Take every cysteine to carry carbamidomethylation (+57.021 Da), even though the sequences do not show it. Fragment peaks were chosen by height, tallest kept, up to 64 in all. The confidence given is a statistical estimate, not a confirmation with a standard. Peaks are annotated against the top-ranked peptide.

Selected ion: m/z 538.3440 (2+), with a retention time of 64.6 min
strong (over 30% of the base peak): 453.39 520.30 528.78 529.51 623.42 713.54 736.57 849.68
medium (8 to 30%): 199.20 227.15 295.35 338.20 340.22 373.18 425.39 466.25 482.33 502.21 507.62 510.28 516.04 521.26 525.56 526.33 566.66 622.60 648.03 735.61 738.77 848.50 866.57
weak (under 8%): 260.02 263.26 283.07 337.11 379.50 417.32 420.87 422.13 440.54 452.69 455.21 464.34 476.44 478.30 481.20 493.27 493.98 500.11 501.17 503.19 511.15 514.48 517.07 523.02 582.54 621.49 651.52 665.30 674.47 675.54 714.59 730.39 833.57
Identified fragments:
338.20,y4+
623.42,y7+
736.57,y8+
849.68,y9+
227.15,b2+
340.22,b3+
510.28,b5+
738.77,b7+
866.57,b9+
263.26,y3-H2O+
848.50,b9-H2O+
199.20,a2+
425.39,a4+ or y9++
453.39,y5+ or b4+
529.51,precursor-H2O++
Candidates, best first:
  ILILGLDGAGK(+6) (prob. 99%)
PTMs: a heavy SILAC label on K11
Precursor error: -0.9 ppm
Explained intensity: 50%
Cleavages seen: 6 of 10
Protein: ADP-ribosylation factor-like protein 1 (Arl1, P61211)
Location: 20-30
Observed mass: 1074.673 Da
Order not shown by the fragments: L6-D7, G8-A9, G10-K11

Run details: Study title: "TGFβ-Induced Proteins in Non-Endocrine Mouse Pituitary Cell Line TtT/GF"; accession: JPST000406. Sample: Mus musculus. Sample details: strain: TtT/GF; material: cultured cells; silac mix: vehicle (light) and SB431542 TGFβ receptor I inhibitor (heavy); fraction: fraction 7. Protein cleavage by trypsin. Run on LTQ Orbitrap. Low-resolution MS/MS; allow 0.5 m/z on fragment masses.